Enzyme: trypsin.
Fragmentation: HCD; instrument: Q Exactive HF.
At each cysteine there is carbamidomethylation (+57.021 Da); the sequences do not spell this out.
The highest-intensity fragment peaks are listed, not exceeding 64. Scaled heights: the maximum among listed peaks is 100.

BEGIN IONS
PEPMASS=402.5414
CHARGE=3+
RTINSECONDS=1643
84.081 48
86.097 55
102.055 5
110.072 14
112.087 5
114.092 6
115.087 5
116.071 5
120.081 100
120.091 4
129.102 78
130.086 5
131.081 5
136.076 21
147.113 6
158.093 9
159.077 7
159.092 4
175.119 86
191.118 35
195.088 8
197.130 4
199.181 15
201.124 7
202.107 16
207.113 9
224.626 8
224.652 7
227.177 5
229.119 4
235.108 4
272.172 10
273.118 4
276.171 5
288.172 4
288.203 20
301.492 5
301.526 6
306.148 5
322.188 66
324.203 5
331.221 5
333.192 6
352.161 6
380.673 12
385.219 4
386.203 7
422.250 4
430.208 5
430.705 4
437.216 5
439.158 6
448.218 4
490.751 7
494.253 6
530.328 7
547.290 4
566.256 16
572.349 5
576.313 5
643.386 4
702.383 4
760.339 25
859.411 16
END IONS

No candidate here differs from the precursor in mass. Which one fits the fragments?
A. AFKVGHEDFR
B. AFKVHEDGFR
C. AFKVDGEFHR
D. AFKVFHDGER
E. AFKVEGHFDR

Answer: A

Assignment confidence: 99%
Fragment annotation: 84.081 -> immonium K-NH3 | 102.055 -> immonium E | 110.072 -> immonium H | 112.087 -> immonium R-NH3 | 120.081 -> immonium F | 158.093 -> y1-NH3 | 175.119 -> y1 | 191.118 -> a2 | 195.088 -> int(GH) | 276.171 -> int(FK) | 322.188 -> y2 | 352.161 -> y5^2 | 380.673 -> y6^2 | 422.250 -> int(KVGH) | 430.208 -> y7^2 | 437.216 -> y3 | 439.158 -> int(GHED) | 494.253 -> y8^2 | 566.256 -> y4 | 760.339 -> y6 | 859.411 -> y7